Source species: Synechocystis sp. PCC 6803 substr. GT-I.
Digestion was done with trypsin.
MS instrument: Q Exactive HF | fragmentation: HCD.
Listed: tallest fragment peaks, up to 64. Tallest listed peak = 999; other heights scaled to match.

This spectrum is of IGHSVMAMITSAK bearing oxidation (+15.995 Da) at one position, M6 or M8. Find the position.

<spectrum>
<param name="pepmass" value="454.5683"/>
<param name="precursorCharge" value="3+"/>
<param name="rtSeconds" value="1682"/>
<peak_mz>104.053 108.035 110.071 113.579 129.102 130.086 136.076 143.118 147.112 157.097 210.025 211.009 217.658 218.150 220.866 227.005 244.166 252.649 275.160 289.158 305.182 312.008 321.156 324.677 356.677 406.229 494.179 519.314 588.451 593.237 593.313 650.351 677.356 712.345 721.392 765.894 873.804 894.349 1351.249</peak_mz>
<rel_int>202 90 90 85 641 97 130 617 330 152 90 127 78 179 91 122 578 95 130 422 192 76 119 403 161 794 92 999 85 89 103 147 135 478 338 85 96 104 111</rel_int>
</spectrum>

M6 bears the modification, and the peptide is IGHSVM[Oxidation]AMITSAK. Fits M6, not M8: b7^2+ at 356.677, b7 at 712.345 and y7 at 721.392.

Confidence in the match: 99%
Fragment assignments: 104.053 immonium M, 110.071 immonium H, 129.102 y1-H2O, 130.086 y1-NH3, 143.118 a2, 147.112 y1, 218.150 y2, 305.182 y3, 321.156 b6^2+, 356.677 b7^2+, 406.229 y4, 519.314 y5, 650.351 y6, 712.345 b7, 721.392 y7